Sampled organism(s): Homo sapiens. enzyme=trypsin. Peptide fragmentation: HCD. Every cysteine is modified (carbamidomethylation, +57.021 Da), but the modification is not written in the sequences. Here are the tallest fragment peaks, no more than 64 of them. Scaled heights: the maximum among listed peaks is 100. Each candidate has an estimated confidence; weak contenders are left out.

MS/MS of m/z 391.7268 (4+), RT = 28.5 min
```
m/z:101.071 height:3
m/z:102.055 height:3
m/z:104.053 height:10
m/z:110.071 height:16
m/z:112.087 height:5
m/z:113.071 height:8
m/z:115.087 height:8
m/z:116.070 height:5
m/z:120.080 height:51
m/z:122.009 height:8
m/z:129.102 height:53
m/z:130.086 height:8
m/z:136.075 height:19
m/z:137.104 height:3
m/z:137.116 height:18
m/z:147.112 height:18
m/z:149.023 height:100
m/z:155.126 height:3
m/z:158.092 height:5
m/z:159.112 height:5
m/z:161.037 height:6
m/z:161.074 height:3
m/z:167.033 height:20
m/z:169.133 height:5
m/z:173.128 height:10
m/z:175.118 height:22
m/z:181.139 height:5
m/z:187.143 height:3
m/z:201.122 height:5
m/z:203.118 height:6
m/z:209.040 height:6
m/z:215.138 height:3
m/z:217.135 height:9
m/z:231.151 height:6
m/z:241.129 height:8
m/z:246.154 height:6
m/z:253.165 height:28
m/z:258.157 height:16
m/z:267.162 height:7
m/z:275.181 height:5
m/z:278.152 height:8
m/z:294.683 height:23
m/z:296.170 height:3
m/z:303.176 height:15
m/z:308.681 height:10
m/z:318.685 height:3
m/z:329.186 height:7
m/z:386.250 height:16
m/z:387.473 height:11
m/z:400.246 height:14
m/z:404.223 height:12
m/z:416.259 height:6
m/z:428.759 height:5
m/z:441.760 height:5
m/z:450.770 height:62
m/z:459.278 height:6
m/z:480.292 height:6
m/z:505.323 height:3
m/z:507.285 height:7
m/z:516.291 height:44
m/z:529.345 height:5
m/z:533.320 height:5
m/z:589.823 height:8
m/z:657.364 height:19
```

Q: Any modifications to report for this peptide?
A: Nope.

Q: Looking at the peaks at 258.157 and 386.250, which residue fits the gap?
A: Between the peaks lies a gap of 128.093, matching lysine (K), for which the residue mass is 128.095.

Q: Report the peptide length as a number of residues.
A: Peptide length = 12 residues.

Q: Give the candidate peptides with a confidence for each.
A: TRKFMTNRLLQR
Confidence in the match: secure, 99%

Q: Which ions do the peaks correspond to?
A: 175.118 = y1 +R | 303.176 = y2 +Q | 416.259 = y3 +L | 529.345 = y4 +L | 400.246 = y6++ +NR | 450.770 = y7++ +T | 516.291 = y8++ +M | 589.823 = y9++ +F | 258.157 = b2 +TR | 386.250 = b3 +K | 533.320 = b4 +F | 267.162 = b4++ | 158.092 = y1-NH3 | 441.760 = y7-H2O++ | 507.285 = y8-H2O++ | 241.129 = b2-NH3 | 505.323 = a4 | 387.473 = parent-NH3++++ | 101.071 = imm Q | 104.053 = imm M | 112.087 = imm R-NH3 | 120.080 = imm F

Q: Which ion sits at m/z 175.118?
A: The annotation at m/z 175.118 is y1, which stands for the last residue (R), charge 1+.

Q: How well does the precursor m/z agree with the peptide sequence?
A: The theoretical m/z is 391.7280, which gives an error of -3.0 ppm.

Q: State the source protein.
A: Small ribosomal subunit protein eS24 (RPS24, P62847), residues 9 to 20.